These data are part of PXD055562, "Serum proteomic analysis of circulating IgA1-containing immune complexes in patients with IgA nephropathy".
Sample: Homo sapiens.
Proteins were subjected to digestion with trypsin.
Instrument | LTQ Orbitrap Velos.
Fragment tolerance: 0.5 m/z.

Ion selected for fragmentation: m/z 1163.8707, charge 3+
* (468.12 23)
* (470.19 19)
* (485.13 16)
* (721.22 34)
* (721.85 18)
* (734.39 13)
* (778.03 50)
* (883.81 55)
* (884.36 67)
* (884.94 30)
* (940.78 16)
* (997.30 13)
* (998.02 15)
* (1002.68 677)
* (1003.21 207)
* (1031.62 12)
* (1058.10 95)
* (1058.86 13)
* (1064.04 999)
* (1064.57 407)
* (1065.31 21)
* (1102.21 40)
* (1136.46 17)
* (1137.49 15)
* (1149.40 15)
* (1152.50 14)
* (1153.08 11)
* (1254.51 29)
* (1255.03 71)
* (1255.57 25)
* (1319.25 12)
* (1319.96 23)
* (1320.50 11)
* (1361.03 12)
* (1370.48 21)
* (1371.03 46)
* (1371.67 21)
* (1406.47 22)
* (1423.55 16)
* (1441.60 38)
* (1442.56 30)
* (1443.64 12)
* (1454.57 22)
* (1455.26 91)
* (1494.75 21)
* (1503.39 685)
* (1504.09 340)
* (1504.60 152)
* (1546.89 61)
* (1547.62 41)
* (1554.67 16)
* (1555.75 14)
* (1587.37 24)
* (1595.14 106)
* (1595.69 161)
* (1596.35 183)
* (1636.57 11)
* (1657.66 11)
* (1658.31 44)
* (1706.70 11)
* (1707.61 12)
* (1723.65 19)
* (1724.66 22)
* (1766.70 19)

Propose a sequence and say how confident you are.
WNPSPPACEPNSCINLPDIPHASWETYPRPT - 99%

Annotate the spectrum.
| m/z | ion |
|---|---|
| 468.12 | b4-NH3 |
| 778.03 | y13(2+) |
| 884.36 | y15(2+) |
| 1002.68 | y27(3+) |
| 1058.10 | y29-H2O(3+) |
| 1064.04 | y29(3+) |
| 1064.57 | b20-H2O(2+) |
| 1255.03 | y22(2+) |
| 1371.03 | y24(2+) |
| 1406.47 | y25(2+) |
| 1441.60 | y12 |
| 1442.56 | y12 M+1 |
| 1454.57 | y26(2+) |
| 1503.39 | y27(2+) |
| 1546.89 | y28(2+) |
| 1595.69 | y29(2+) |

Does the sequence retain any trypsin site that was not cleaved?
None were missed.

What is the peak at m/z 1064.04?
The peak at m/z 1064.04 belongs to y29(3+), i.e. the last 29 residues (PSPPACEPNSCINLPDIPHASWETYPRPT), charge 3+.

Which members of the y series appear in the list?
y12, y13, y15, y22, y24, y25, y26, y27, y28 and y29.

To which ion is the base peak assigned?
m/z 1064.04 corresponds to y29(3+), i.e. the last 29 residues (PSPPACEPNSCINLPDIPHASWETYPRPT), charge 3+.